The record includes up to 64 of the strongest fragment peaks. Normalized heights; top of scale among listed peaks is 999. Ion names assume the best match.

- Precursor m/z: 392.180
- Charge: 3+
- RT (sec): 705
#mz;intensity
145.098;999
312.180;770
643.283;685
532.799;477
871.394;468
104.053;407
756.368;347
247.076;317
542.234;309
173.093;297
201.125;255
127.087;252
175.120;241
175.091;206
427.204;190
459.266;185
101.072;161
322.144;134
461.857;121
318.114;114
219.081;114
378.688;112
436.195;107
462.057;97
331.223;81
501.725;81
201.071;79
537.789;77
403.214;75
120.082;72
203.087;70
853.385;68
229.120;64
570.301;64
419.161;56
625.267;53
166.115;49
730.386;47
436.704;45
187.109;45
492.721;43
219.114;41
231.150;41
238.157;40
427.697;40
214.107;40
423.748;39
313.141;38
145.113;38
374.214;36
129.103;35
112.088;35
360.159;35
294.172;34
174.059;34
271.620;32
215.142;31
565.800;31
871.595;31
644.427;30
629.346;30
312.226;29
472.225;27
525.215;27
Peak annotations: 175.120 = y1, 312.180 = y2, 427.204 = y3, 214.107 = y3²⁺, 542.234 = y4, 271.620 = y4²⁺, 643.283 = y5, 322.144 = y5²⁺, 756.368 = y6, 378.688 = y6²⁺, 871.394 = y7, 501.725 = y8²⁺, 173.093 = b2, 419.161 = b4, 625.267 = y5-H2O, 313.141 = y5-H2O²⁺, 853.385 = y7-H2O, 492.721 = y8-H2O²⁺, 145.098 = a2, 175.091 = int(AM-CO), 201.125 = int(DL-CO), 203.087 = int(AM), 215.142 = int(LT), 219.081 = int(MD-CO), 229.120 = int(DL), 247.076 = int(MD), 318.114 = int(AMD), 360.159 = int(MDL), 104.053 = M immonium, 112.088 = R-NH3 immonium
Possible sequences:
* TAMDLTDDHR	99%
Chemical formula: C46H75N15O19S
Calculated mass: 1173.5084 Da
Explained intensity: 72%
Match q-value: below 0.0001
Protein: Esterase (C3Y92_13065, A0A4P6HM56)
Position in protein: 30-39
Precursor neutral mass: 1173.518 Da
Order not shown by the fragments: T1-A2

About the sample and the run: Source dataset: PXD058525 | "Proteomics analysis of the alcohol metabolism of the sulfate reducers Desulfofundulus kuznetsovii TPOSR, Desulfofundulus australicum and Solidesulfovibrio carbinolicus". Sample conditions: material: cells; genotype: wild type; treatment: electron donor: ethanol; dose: 20 mM; medium: sulfate basal medium with cobalt and vitamin B12; time: mid-exponential phase. The peptides come from proteins digested with trypsin. Mass spectrometer Orbitrap Exploris 480, fragmentation HCD.